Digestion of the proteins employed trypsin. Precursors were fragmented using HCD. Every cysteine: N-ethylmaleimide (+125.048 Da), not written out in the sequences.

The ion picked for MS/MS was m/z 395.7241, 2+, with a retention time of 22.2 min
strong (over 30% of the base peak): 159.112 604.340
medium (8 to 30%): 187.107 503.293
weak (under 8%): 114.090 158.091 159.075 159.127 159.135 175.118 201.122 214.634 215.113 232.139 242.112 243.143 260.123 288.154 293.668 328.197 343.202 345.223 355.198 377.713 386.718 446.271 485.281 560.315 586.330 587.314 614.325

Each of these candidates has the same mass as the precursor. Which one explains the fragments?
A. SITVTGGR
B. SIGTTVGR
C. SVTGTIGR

SVTGTIGR, choice C. For the b and y ions, the match counts are 3 for A, 3 for B and 8 for C.

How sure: 99%
Labelled peaks: 158.09 is y1-17, 159.08 is int. TG, 159.11 is a2, 175.12 is y1, 187.11 is b2, 201.12 is int. VT, 214.63 is y4-18^2, 215.11 is y2-17, 232.14 is y2, 242.11 is int. TGT-18, 243.14 is y5-18^2, 260.12 is int. TGT, 288.15 is b3, 293.67 is y6-18^2, 328.20 is y3-17, 343.20 is y7-18^2, 345.22 is y3, 386.72 is precursor-18^2, 446.27 is y4, 485.28 is y5-18, 503.29 is y5, 586.33 is y6-18, 587.31 is y6-17, 604.34 is y6